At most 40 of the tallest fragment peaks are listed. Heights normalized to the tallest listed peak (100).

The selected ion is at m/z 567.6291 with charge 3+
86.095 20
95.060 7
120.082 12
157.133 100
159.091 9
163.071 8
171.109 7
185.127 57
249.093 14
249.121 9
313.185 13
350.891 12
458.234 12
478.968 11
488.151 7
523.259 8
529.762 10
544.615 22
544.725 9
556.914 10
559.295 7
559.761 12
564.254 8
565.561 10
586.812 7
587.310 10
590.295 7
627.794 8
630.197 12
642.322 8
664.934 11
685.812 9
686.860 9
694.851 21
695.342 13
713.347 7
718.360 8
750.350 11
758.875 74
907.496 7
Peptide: ALGATDQHSQLQLYR (highly likely, 90%)
Mods: none | Bond coverage: 4 of 14 | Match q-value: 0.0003 | From protein: Probable glucose-6-phosphate isomerase (pgi, I3R692) | Protein positions: 285-299 | Organism: Haloferax mediterranei | Measured neutral mass: 1699.865 Da | Order taken from the database: A1-L2, G3-A4, T5-D6, Q7-H8, S9-R15
Peak labels:
m/z 86.095: immonium L/I
m/z 157.133: a(2)
m/z 185.127: b(2)
m/z 313.185: b(4)
m/z 586.812: y(9)²⁺
m/z 587.310: y(9)²⁺ iso1
m/z 694.851: y(11)²⁺
m/z 758.875: y(13)²⁺
m/z 907.496: y(7)

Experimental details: Biological source: Haloferax mediterranei ATCC 33500. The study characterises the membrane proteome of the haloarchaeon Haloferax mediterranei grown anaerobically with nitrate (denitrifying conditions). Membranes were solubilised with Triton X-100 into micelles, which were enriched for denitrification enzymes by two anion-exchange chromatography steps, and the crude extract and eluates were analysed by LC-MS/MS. Experimental condition: strain: R-4 (ATCC 33500); material: membrane fraction (detergent micelles); genotype: wild type; treatment: anaerobic with 50 mM nitrate (denitrifying); time: 6 days anaerobic incubation; medium: 20% salt water with 0.5% yeast extract; extract: Triton X-100 solubilised membrane proteins; method: reversed-phase peptide LC, positive ESI QTOF, Auto MS/MS. Enzyme: trypsin. Fragmentation | CID.